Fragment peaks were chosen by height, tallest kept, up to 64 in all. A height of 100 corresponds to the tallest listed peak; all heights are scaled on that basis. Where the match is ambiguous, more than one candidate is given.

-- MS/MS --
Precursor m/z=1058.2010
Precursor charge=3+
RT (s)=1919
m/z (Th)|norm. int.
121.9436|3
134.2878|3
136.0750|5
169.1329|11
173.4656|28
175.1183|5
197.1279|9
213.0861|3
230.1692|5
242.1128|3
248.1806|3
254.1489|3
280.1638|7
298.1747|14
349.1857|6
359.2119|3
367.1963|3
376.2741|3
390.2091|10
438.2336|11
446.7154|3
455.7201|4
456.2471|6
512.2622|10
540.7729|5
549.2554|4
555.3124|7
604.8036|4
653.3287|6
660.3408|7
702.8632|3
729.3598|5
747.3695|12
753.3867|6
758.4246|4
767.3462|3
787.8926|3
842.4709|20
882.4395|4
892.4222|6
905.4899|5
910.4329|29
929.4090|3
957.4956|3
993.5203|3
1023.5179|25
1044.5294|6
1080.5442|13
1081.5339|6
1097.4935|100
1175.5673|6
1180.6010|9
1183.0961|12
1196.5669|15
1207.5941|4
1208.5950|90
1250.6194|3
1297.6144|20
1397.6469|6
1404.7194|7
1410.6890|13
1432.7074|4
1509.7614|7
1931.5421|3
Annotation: 175.1183 y1, 390.2091 y3, 929.4090 y7, 1097.4935 y9, 549.2554 y9++, 1196.5669 y10, 1297.6144 y11, 1410.6890 y12, 1509.7614 y13, 359.2119 b1, 660.3408 b4, 747.3695 b5, 910.4329 b6, 1023.5179 b7, 1080.5442 b8, 1208.5950 b9, 1404.7194 b11, 729.3598 b5-H2O, 892.4222 b6-H2O, 882.4395 a6, 1180.6010 a9, 169.1329 internal PV-CO, 197.1279 internal PV, 280.1638 internal PVT-H2O, 298.1747 internal PVT, 456.2471 internal PVTSA, 555.3124 internal PVTSAV, 136.0750 immonium Y, 230.1692 intact tag
Candidates:
1) [TMT6plex]-ETAESYLGQPVTSAVITVPAYFNDSQR (99%)
PTMs: a TMT 6/10/11-plex tag on the N-terminus | Calculated mass: 3171.5927 Da | Precursor mass error: -3.6 ppm | Share of listed intensity explained: 69% | Taxon: Chaetomium thermophilum | Residues whose order the peaks leave open: T2-E4, P10-V11, T12-A14, P19-A20, Y21-D24, S25-Q26

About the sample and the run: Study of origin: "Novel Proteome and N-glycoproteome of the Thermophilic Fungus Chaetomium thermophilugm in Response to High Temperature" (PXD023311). Sampled organism(s): Thermochaetoides thermophila. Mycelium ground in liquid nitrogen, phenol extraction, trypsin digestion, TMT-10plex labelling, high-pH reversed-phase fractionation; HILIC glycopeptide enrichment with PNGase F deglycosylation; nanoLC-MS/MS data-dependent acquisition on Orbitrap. Sample details: strain: CGMCC 3.17990; material: mycelium; medium: CCM medium; time: 3 days growth; temperature: 30, 50 and 55 °C mixed in one TMT set; fraction: 4. The digesting enzyme was trypsin. Data were collected with HCD fragmentation on Q Exactive Plus.